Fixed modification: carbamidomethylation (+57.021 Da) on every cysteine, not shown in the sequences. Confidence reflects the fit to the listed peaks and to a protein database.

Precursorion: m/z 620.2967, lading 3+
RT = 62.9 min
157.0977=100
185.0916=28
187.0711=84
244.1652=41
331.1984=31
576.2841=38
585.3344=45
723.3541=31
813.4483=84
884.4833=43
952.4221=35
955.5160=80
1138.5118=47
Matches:
#1 SPNSVHVSVDNFMNSPK: 90%
Formula: C79H123N23O27S | Monoisotopic mass: 1857.8679 Da | Error: +0.2 ppm | Matched intensity: 51% | Bond coverage: 7 of 16 | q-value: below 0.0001 | Stretches of unproven order: S1-P2, N3-V7, S8-V9, D10-N11, M13-N14, P16-K17
Assignments: 157.0977 -> a2, 185.0916 -> b2, 244.1652 -> y2, 331.1984 -> y3, 576.2841 -> y5, 723.3541 -> y6, 952.4221 -> y8, 1138.5118 -> y10

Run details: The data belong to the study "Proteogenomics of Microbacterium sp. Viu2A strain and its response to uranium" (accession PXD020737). The biological material was derived from Microbacterium sp. Shotgun proteomics of the bacterium Microbacterium sp. Viu2A exposed to 10 µM uranyl nitrate versus an unexposed control. Cells were sampled 30 min, 4 h and 24 h after exposure, and proteins were identified against a database derived from the strain's complete genome. Conditions of this sample: strain: Viu2A. The proteins were cleaved with trypsin. MS instrument: Q Exactive HF.